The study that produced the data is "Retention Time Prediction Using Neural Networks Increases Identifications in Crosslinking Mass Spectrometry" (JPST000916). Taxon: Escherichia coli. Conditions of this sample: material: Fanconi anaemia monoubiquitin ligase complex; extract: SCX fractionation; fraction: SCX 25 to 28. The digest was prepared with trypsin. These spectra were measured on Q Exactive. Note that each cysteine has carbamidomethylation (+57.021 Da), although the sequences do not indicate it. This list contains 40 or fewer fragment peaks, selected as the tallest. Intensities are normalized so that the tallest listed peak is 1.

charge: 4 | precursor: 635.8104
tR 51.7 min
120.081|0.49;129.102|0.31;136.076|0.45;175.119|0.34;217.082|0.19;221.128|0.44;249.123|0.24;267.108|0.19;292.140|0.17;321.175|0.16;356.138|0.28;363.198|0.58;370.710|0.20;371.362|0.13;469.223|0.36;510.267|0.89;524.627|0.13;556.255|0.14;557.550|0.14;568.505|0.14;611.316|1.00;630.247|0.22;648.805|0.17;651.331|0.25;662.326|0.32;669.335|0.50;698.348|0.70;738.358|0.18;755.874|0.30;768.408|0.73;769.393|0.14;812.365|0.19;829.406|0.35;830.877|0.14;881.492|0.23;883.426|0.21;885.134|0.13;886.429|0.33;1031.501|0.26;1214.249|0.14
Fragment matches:
  120.08 Imm-F
  136.08 Imm-Y
  175.12 y1
  221.13 internal TF-CO
  249.12 internal TF
  267.11 internal EH
  292.14 b3-CH4SO
  356.14 b3
  363.20 y3
  469.22 b4
  510.27 y4
  556.26 b5
  611.32 y5
  648.81 y11++
  651.33 b6-H2O
  662.33 y17+++
  669.34 b6
  698.35 y6
  755.87 b13++
  768.41 b7
  769.39 y7
  829.41 b14++
  881.49 b8
  883.43 y8
  886.43 b15++
ID: AM[Oxidation]HISLVLYAEHEFNASTFTSR
Match confidence: 0.99
Alternative assignments: none close
Modified residues: oxidation on M2
Theoretical neutral mass: 2539.2166 Da
Precursor error: -1.6 ppm
Share of listed intensity explained: 79%
Bonds covered: 15 of 21
Organism: Escherichia coli
Order not fixed by the main ion series: A1-H3, Y9-E11, H12-E13, T20-S21